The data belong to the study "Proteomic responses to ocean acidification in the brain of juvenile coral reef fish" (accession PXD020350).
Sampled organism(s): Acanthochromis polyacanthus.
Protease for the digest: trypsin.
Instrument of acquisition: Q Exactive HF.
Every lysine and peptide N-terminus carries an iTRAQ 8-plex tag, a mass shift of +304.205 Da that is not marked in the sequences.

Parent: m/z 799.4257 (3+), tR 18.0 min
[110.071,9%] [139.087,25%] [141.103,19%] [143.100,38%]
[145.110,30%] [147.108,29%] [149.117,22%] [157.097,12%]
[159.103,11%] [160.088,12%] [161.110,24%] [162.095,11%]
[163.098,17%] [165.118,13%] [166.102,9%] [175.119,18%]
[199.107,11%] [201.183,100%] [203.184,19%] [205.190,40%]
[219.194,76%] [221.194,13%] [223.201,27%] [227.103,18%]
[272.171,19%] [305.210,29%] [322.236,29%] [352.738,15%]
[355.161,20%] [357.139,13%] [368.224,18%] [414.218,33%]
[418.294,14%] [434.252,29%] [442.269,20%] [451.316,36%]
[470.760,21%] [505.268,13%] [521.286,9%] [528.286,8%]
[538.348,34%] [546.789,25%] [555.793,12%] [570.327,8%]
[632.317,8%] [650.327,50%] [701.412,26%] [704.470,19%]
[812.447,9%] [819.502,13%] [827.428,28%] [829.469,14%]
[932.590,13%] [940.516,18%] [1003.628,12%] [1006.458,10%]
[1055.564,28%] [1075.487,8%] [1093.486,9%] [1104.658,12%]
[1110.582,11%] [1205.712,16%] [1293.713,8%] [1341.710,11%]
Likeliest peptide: HGAGAEISTVNPEQYSK
ID confidence: 0.99
Mods: only the fixed ones; Theoretical neutral mass: 2395.2593 Da; Intensity explained: 29%; Bonds covered: 9 of 16; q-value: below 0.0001; Neutral mass: 2395.255 Da
Annotated peaks: 451.316 -> y1 | 538.348 -> y2 | 414.218 -> b6 2+ | 305.210 -> cleaved tag | 827.428 -> b6 | 1055.564 -> y6 | 701.412 -> y3 | 470.760 -> b7 2+ | 442.269 -> b1 | 355.161 -> int(PEQ) | 940.516 -> b7 | 829.469 -> y4 | 505.268 -> b8-H2O 2+ | 555.793 -> b9-H2O 2+ | 1110.582 -> b9-H2O | 1341.710 -> b11 | 812.447 -> y4-NH3 | 110.071 -> imm. H | 570.327 -> b3 | 528.286 -> y6 2+